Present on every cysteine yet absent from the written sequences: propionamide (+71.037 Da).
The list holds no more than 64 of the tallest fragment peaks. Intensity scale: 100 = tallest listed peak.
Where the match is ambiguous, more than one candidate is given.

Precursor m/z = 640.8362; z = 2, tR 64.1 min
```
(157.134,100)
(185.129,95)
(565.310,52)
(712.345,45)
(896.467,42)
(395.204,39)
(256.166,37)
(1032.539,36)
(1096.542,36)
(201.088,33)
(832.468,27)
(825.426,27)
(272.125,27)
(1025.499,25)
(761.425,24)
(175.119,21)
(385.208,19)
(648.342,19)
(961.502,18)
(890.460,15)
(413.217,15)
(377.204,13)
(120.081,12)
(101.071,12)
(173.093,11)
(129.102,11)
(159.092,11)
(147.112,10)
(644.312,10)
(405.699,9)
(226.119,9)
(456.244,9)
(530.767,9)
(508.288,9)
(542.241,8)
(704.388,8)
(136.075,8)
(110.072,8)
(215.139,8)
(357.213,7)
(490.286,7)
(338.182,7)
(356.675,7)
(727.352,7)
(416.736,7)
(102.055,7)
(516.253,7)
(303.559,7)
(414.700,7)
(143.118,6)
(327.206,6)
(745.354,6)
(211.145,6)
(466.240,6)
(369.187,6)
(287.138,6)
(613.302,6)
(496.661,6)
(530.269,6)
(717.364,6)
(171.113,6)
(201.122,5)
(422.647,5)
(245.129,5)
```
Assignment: ALAEALM[+15.9949]GLGYR
Match confidence: 99%
Elemental formula: C56H93N15O17S | Calculated mass: 1279.6595 Da | Mass error: -1.3 ppm | Intensity explained: 70% | Backbone bonds with an ion: 10 of 11 | Protein match: Serine hydroxymethyltransferase, cytosolic (SHMT1, Q5E9P9) | Protein's organism: Bos taurus | Residues the ladder does not order: A1-L2
Annotation:
102.055,E immonium
136.075,Y immonium
143.118,internal-GL-CO
157.134,a2
171.113,internal-GL
173.093,internal-AE-CO
175.119,y1
185.129,b2
201.088,internal-AE
256.166,b3
272.125,internal-AEA
338.182,y2
356.675,y6++
357.213,a4
385.208,b4
395.204,y3
413.217,y7++
456.244,b5
508.288,y4
565.310,y5
648.342,y6-CH4SO
712.345,y6
761.425,y7-CH4SO
825.426,y7
832.468,y8-CH4SO
896.467,y8
1025.499,y9
1096.542,y10

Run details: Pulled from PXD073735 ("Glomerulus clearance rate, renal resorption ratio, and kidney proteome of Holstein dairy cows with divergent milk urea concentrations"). Origin (species): Bos taurus. Experimental condition: strain: German Holstein; material: kidney cortex and medulla; medium: total mixed ration, 15% crude protein. Digestion protease: trypsin. The experiment used Q Exactive HF as its mass spectrometer.